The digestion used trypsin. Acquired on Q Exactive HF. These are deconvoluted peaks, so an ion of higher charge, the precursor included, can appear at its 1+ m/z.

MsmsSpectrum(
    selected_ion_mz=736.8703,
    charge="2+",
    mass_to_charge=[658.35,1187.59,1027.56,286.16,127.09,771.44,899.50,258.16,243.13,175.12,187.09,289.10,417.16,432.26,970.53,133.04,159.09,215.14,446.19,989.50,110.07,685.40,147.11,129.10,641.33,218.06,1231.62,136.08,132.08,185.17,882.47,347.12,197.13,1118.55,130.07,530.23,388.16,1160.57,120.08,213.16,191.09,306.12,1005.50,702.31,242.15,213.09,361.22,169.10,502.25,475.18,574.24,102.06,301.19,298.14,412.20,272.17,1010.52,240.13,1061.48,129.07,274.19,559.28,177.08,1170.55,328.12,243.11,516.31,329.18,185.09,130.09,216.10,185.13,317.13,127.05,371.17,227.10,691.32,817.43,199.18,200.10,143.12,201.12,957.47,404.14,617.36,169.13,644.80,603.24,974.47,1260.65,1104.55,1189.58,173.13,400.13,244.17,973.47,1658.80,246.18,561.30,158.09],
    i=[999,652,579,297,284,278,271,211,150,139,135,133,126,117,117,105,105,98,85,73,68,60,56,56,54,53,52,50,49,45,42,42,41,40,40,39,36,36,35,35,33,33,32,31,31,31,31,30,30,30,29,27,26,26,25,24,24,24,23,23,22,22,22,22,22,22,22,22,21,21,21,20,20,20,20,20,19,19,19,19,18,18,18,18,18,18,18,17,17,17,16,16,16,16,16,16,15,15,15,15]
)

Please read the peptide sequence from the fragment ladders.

The uncharged mass of the precursor at m/z 736.8703 (2+) is 1471.726 Da.

Stepping through the y ions from the C-terminus, beginning from water plus a proton (19.018):
y1 175.12: +156.10 = R
y2 274.19: +99.07 = V
y3 361.22: +87.03 = S
y4 432.26: +71.04 = A
y5 561.30: +129.04 = E
y6 658.35: +97.05 = P
y7 771.44: +113.09 = L/I
y8 899.50: +128.06 = Q
y9 970.53: +71.03 = A
y10 1027.56: +57.03 = G
y11 1187.59: +160.03 = C(+57.02)
From the last y ion to the whole peptide (MH+): 285.14 = maybe E + R, or V + W; order not shown

b ladder (N-terminus first), start = proton (1.007):
b2 286.16: +285.15 = maybe E + R, or V + W; order not shown
b3 446.19: +160.03 = C(+57.02)
b 574.24: +128.05 = maybe Q, or A + G; order not shown
b 702.31: +128.07 = Q

What the steps support is [gap 285.15]C(cam)GAQLPEASVR; they leave the rest open. L stands for leucine or isoleucine, which have the same mass.

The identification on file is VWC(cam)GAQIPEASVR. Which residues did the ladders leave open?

VW weighs 285.148, for the gap of 285.15.
Its calculated mass is 1471.724 Da, and the precursor gives 1471.726.

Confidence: 99%
Peaks accounted for:
| m/z | ion |
|---|---|
| 102.06 | Imm-E |
| 129.07 | int. GA |
| 133.04 | Imm-C(cam) |
| 158.09 | y1-NH3+ |
| 159.09 | Imm-W |
| 175.12 | y1+ |
| 200.10 | int. AQ |
| 218.06 | int. C(cam)G |
| 227.10 | int. PE |
| 242.15 | int. QI |
| 258.16 | a2+ |
| 274.19 | y2+ |
| 286.16 | b2+ |
| 289.10 | int. C(cam)GA |
| 298.14 | int. PEA |
| 347.12 | int. WC(cam) |
| 361.22 | y3+ |
| 404.14 | int. WC(cam)G |
| 417.16 | int. C(cam)GAQ |
| 432.26 | y4+ |
| 446.19 | b3+ |
| 475.18 | int. WC(cam)GA |
| 561.30 | y5+ |
| 574.24 | b5+ |
| 641.33 | y6-NH3+ |
| 658.35 | y6+ |
| 702.31 | b6+ |
| 771.44 | y7+ |
| 882.47 | y8-NH3+ |
| 899.50 | y8+ |
| 970.53 | y9+ |
| 1010.52 | y10-NH3+ |
| 1027.56 | y10+ |
| 1170.55 | y11-NH3+ |
| 1187.59 | y11+ |